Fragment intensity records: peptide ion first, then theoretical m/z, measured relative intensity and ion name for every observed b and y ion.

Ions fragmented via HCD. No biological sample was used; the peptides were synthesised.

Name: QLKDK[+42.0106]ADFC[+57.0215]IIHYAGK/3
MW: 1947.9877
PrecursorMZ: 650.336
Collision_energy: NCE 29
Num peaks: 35
147.113 21 y1
204.134 36 y2
242.150 12 b2
275.171 37 y3
288.150 17 y5²⁺
344.692 17 y6²⁺
401.235 9 y7²⁺
421.224 5 b7²⁺
438.235 56 y4
481.250 19 y8²⁺
494.759 9 b8²⁺
554.784 45 y9²⁺
574.774 11 b9²⁺
575.294 100 y5
612.298 10 y10²⁺
647.816 3 y11²⁺
655.377 4 b5
688.378 98 y6
726.414 3 b6
732.869 11 y12²⁺
756.387 4 b12²⁺
790.382 13 y13²⁺
801.462 65 y7
837.919 5 b13²⁺
841.441 20 b7
854.430 37 y14²⁺
873.438 4 b14²⁺
910.972 4 y15²⁺
961.492 45 y8
988.510 11 b8
1108.561 11 y9
1148.541 5 b9
1223.588 12 y10
1261.625 4 b10
1294.625 4 y11

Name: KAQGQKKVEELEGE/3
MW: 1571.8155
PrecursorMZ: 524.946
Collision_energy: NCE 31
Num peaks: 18
148.060 55 y1
200.139 4 b2
205.082 100 y2
328.198 7 b3
334.124 5 y3
385.238 2 b7²⁺
434.772 3 b8²⁺
499.293 8 b9²⁺
513.278 11 b5
563.814 26 b10²⁺
620.356 54 b11²⁺
641.373 6 b6
684.878 93 b12²⁺
713.388 41 b13²⁺
722.868 4 y13²⁺
769.468 3 b7
868.536 2 b8
997.579 3 b9

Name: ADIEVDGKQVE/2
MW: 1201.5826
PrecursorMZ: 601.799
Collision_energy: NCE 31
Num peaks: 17
148.060 100 y1
187.071 18 b2
247.129 22 y2
300.155 37 b3
375.187 10 y3
429.198 54 b4
478.738 5 b9²⁺
503.282 6 y4
528.266 50 b5
560.304 24 y5
675.331 61 y6
774.399 55 y7
828.410 14 b8
903.442 36 y8
956.468 40 b9
1016.526 6 y9
1055.537 11 b10

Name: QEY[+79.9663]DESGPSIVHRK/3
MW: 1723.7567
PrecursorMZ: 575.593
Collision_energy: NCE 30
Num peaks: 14
147.113 12 y1
303.214 10 y2
418.759 65 y7²⁺
440.273 53 y3
447.269 83 y8²⁺
490.785 100 y9²⁺
539.341 86 y4
555.307 37 y10²⁺
612.820 47 y11²⁺
652.425 36 y5
734.335 76 y12²⁺
739.457 37 y6
836.510 14 y7
889.261 8 b7

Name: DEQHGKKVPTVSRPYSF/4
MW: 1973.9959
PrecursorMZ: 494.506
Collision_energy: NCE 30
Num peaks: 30
166.086 100 y1
245.077 11 b2
253.118 25 y2
373.135 2 b3
374.196 5 b10³⁺
412.206 16 b7²⁺
436.230 5 b12³⁺
461.741 58 b8²⁺
488.264 12 b13³⁺
489.277 3 y13³⁺
510.194 5 b4
510.267 6 b9²⁺
513.234 3 y4
520.615 5 b14³⁺
527.272 5 y9²⁺
560.791 23 b10²⁺
567.216 2 b5
574.969 42 b15³⁺
577.649 3 y15³⁺
603.980 69 b16³⁺
610.325 6 b11²⁺
695.311 5 b6
756.367 44 y6
823.406 8 b7
855.436 9 y7
861.950 3 b15²⁺
905.466 5 b16²⁺
922.474 14 b8
956.484 2 y8
1053.536 2 y9

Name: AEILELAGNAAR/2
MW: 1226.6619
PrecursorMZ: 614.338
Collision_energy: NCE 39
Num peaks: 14
175.119 23 y1
201.087 100 b2
246.156 5 y2
314.171 44 b3
317.193 6 y3
427.255 7 b4
431.236 5 y4
488.258 40 y5
556.298 3 b5
559.295 46 y6
672.379 42 y7
801.421 43 y8
914.505 29 y9
1027.589 7 y10